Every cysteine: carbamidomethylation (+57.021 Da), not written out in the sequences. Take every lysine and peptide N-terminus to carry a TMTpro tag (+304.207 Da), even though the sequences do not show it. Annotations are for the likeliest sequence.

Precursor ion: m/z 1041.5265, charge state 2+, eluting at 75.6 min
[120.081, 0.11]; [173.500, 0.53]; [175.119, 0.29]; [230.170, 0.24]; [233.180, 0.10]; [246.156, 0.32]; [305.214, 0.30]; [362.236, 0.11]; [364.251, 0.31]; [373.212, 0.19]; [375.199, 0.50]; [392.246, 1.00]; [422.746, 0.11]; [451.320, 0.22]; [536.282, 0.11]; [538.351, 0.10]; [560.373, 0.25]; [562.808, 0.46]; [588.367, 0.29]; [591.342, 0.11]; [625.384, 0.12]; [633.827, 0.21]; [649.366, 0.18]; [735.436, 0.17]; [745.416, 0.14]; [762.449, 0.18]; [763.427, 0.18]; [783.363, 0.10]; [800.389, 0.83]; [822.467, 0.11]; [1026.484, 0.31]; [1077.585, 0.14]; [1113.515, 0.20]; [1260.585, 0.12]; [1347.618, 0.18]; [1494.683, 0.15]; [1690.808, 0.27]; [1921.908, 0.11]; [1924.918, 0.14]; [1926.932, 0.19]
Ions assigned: 175.119 = y1 +R, 246.156 = y2 +A, 375.199 = y3 +E, 800.389 = y8, 1026.484 = y10 +PE, 1113.515 = y11 +S, 1260.585 = y12 +F, 1347.618 = y13 +S, 1494.683 = y14 +F, 1690.808 = y16 +PV, 392.246 = b1 +S, 588.367 = b3 +PV, 735.436 = b4 +F, 822.467 = b5 +S, 783.363 = y8-NH3, 364.251 = a1, 560.373 = a3, 120.081 = Imm-F, 305.214 = cleaved tag
Plausible peptides: {"SPVFSFSPEPGVGDEAR": "99%"}
Molecular formula: C87[13C]7H141N21[15N]2O30; Calculated mass: 2081.0390 Da; Error: -0.3 ppm; Share of listed intensity explained: 60%; Bonds covered: 10 of 16; Protein match: Serine/threonine-protein kinase BRSK1 (Brsk1, B2DD29); Order taken from the database: P2-V3, P8-E9, P10-D14

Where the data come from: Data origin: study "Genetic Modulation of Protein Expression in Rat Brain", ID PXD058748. The sample originates from Rattus norvegicus. Experimental condition: material: whole brain. The protease here was trypsin. How were the spectra acquired? On Orbitrap Fusion, using HCD.